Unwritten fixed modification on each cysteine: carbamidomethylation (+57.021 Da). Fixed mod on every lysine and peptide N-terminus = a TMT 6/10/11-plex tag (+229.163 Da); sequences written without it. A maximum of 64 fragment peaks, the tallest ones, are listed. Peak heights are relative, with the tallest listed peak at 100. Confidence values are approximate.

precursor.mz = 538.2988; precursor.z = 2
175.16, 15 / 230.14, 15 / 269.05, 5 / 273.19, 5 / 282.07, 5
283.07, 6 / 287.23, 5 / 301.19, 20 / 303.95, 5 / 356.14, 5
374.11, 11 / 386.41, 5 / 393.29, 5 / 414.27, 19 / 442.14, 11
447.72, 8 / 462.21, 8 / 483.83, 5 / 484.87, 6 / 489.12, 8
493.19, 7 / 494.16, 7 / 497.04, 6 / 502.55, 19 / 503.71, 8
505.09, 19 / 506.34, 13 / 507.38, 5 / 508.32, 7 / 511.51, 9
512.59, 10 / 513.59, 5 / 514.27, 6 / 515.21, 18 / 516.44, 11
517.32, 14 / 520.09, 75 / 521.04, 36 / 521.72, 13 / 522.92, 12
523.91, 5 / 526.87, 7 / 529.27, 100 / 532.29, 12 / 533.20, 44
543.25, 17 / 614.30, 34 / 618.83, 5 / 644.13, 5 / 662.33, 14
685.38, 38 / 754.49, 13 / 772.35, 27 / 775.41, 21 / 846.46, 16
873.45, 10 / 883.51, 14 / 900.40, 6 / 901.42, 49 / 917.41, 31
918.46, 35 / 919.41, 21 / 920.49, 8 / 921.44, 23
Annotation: 175.16 y1, 462.21 y4, 533.20 y5, 662.33 y6, 775.41 y7, 301.19 b1, 414.27 b2, 543.25 b3, 614.30 b4, 685.38 b5, 772.35 b6, 901.42 b7, 374.11 y3-NH3, 754.49 b6-H2O, 883.51 b7-H2O, 273.19 a1, 386.41 a2, 873.45 a7, 515.21 y5-H2O or a3, 529.27 prec-H2O 2+
Ranking:
- ALEAASER, probability 99%
PTMs: only the fixed ones | Molecular formula: C42[13C]4H79N12[15N]O16 | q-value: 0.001 | Neutral mass: 1074.583 Da | Order not shown by the fragments: none

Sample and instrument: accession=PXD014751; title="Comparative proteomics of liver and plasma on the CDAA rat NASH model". Organism(s): Rattus norvegicus. The sample: strain: Han Wistar (RjHan:WI); time: 12 weeks on diet; diet: CDAA and CSAA animals mixed in one TMT plex. Enzyme used for proteolysis: trypsin. Setup: Orbitrap Fusion Lumos, CID. Fragment masses are of low resolution, good to about 0.5 m/z.